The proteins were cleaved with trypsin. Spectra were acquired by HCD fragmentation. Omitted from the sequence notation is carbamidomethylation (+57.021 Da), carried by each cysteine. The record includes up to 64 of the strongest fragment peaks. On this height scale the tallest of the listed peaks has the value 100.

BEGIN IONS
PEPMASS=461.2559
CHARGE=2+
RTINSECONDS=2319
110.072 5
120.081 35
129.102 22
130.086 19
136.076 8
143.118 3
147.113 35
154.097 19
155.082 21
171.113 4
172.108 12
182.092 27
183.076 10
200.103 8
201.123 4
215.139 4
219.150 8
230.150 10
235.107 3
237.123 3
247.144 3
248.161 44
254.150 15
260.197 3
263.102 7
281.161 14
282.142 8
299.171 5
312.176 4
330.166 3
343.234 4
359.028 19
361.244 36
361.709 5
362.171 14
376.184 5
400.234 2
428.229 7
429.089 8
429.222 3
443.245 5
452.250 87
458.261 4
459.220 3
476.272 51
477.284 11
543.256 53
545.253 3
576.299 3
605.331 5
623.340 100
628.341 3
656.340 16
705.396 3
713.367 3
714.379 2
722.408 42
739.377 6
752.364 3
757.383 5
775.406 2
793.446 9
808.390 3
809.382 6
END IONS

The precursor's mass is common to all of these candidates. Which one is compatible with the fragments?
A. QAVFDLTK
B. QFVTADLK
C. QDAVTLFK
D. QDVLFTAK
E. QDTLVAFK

Choose A, QAVFDLTK. Counting the matched b and y ions gives 12 for A, 4 for B, 4 for C, 3 for D and 4 for E.

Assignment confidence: very strong, 99%
Interpreted peaks: 120.081 = immonium F; 129.102 = y1-H2O+; 130.086 = y1-NH3+; 143.118 = internal-AV-CO; 147.113 = y1+; 171.113 = internal-AV; 172.108 = a2+; 182.092 = b2-H2O+; 183.076 = b2-NH3+; 200.103 = b2+; 215.139 = internal-LT; 219.150 = internal-VF-CO; 230.150 = y2-H2O+; 235.107 = internal-FD-CO; 247.144 = internal-VF; 248.161 = y2+; 263.102 = internal-FD; 281.161 = b3-H2O+; 282.142 = b3-NH3+; 299.171 = b3+; 312.176 = y5++; 330.166 = internal-DLT; 343.234 = y3-H2O+; 361.244 = y3+; 361.709 = y6++; 362.171 = internal-VFD; 376.184 = internal-FDL; 428.229 = b4-H2O+; 452.250 = prec-H2O++; 458.261 = y4-H2O+; 476.272 = y4+; 543.256 = b5-H2O+; 605.331 = y5-H2O+; 623.340 = y5+; 656.340 = b6-H2O+; 722.408 = y6+; 757.383 = b7-H2O+; 775.406 = b7+; 793.446 = y7+